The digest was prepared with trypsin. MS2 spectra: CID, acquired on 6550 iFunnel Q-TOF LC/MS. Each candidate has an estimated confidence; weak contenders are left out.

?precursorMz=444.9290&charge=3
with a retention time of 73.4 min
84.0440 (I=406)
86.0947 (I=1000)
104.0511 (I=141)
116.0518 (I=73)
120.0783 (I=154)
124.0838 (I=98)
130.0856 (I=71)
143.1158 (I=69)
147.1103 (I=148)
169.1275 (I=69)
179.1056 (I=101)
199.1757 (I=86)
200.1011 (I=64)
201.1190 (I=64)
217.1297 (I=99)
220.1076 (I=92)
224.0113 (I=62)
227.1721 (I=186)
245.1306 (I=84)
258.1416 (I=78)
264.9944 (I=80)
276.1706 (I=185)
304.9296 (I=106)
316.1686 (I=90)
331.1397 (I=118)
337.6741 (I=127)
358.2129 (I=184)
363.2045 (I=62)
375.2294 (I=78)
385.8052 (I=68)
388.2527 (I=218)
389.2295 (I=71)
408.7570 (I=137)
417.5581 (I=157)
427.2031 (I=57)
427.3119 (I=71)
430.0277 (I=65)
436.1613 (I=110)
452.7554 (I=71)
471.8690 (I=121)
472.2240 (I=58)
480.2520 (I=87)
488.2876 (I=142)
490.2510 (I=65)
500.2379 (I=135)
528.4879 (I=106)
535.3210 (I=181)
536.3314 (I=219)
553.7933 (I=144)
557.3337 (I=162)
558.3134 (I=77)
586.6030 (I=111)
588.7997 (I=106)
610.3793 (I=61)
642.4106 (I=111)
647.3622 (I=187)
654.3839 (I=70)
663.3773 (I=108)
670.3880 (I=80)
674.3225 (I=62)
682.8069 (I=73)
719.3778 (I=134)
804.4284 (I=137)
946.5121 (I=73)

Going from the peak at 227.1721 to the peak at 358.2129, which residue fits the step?
Subtraction gives 131.0408, which matches the residue mass of methionine (M) (131.0405).

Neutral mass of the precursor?
The calculation (m/z − 1.00728) × 3 returns 1331.765 Da.

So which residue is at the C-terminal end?
K, lysine.

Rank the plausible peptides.
#1 LIMAQIQFLQK, 99%

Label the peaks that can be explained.
147.1103 y1
388.2527 y3
535.3210 y4
663.3773 y5
452.7554 y7++
488.2876 y8++
553.7933 y9++
227.1721 b2
358.2129 b3
670.3880 b6
130.0856 y1-NH3
258.1416 y2-NH3
199.1757 a2
316.1686 IMA internal
331.1397 MAQ internal
84.0440 immonium Q-NH3
86.0947 immonium L/I
104.0511 immonium M
120.0783 immonium F

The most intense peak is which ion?
Peak at m/z 86.0947, assigned immonium L/I: the immonium ion of leucine or isoleucine.

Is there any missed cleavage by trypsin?
No site was missed.

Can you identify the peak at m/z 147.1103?
For m/z 147.1103, the assignment is y1: the last residue (K), charge 1+.

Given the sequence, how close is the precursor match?
The theoretical value, m/z 444.9285, yields a relative error of +1.2 ppm.